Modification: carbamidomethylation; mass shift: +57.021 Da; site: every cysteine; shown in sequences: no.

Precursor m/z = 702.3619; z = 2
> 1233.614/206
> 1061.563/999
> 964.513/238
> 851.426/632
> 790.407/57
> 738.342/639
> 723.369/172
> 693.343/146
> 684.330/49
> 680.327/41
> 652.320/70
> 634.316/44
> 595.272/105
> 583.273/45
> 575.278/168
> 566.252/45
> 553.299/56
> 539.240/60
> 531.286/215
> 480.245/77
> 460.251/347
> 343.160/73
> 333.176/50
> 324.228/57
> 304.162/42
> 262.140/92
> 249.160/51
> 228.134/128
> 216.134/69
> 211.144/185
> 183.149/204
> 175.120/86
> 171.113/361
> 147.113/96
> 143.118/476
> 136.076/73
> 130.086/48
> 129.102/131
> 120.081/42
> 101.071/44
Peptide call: GLGN(+0.98)PLLYDGVER
Match confidence: almost certain
Elemental formula: C62H98N16O21; Precursor error: +0.0 ppm; Explained intensity: 77%; Bonds covered: 10 of 12; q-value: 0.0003; Protein: Cytochrome b-c1 complex subunit 2, mitochondrial (QCR2, P07257); Location: 154-166; Neutral mass: 1402.709 Da
Peak assignments:
175.120: y1 +R
304.162: y2 +E
460.251: y4 +GV
575.278: y5 +D
738.342: y6 +Y
851.426: y7 +L
964.513: y8 +L
1061.563: y9 +P
531.286: y9++
1233.614: y11 +GN(+0.98)
171.113: b2 +GL
228.134: b3 +G
343.160: b4 +N(+0.98)
553.299: b6 +PL
143.118: a2
183.149: int. PL-CO
211.144: int. PL
324.228: int. PLL
136.076: imm Y

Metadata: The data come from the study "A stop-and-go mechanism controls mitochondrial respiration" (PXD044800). The sample is from Saccharomyces cerevisiae. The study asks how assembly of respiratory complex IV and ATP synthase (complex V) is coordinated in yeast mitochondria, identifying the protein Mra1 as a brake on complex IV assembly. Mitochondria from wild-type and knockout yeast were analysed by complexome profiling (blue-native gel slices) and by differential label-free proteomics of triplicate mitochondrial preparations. Digestion: trypsin. MS used: Orbitrap Exploris 480.